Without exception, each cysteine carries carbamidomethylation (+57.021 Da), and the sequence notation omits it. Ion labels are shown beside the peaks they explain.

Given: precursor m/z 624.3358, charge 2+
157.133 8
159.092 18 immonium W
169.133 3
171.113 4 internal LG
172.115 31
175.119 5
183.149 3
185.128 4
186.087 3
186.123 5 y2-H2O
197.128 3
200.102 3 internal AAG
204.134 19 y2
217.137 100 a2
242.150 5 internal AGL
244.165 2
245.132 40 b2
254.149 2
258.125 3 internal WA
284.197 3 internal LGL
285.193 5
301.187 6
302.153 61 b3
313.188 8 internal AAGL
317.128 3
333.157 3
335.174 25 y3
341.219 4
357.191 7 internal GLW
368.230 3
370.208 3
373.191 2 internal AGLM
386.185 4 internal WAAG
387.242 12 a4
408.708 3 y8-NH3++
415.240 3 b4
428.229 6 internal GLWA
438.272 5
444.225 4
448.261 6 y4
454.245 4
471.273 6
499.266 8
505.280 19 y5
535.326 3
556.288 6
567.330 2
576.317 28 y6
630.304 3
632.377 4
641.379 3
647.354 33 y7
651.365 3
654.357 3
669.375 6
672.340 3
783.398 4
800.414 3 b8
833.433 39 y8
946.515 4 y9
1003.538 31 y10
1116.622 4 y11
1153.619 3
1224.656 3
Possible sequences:
1. MLGLWAAGLMGK 0.99
Theoretical neutral mass: 1246.6566 Da | Precursor mass error: +0.3 ppm | Intensity explained: 75% | Source protein: Aldolase (SPO1886, Q5LS82)

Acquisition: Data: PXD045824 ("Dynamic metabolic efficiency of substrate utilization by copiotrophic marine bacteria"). Organisms in this study: Alteromonas macleodii and Ruegeria pomeroyi DSS-3. Sample conditions: strain: DSS-3; material: cells; medium: glucose + acetate. The digest was prepared with trypsin. The mass spectrometer used for acquisition was Orbitrap Fusion.